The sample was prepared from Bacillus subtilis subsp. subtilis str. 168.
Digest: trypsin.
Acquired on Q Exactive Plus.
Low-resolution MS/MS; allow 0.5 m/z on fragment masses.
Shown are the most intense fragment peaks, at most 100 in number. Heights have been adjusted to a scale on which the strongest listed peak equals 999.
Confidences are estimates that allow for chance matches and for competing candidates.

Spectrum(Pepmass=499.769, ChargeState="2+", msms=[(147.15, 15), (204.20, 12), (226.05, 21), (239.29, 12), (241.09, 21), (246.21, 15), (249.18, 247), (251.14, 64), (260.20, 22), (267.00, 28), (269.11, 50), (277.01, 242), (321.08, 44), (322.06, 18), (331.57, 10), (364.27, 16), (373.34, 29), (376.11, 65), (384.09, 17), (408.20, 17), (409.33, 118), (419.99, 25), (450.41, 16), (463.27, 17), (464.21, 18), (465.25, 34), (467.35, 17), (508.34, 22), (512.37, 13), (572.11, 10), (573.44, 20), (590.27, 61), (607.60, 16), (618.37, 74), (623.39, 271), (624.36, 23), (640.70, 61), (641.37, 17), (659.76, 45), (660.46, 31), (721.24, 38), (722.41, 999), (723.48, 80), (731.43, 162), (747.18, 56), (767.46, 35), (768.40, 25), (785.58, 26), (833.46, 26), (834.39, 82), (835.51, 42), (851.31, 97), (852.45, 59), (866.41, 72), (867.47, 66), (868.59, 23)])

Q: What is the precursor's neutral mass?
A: 997.523 Da = 2 × (m/z − 1.00728).

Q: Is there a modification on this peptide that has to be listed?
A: The answer is no.

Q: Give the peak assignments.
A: y3 +YAR = 409.33, y4 +V = 508.34, y5 +D = 623.39, y6 +V = 722.41, b2 +YI = 277.01, b3 +V = 376.11, b5 +DV = 590.27, a2 = 249.18, y5 iso1 = 624.36, y6 iso1 = 723.48

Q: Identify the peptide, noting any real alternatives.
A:
#1 YIVDVYAR [99%]

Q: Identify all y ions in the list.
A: y3, y4, y5 and y6.

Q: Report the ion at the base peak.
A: You are looking at y6 at m/z 722.41, which corresponds to the last 6 residues (VDVYAR), charge 1+.

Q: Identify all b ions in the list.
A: b2, b3 and b5.

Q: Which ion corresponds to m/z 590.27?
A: m/z: 590.27 | Ion: b5 | Description: the first 5 residues (YIVDV), charge 1+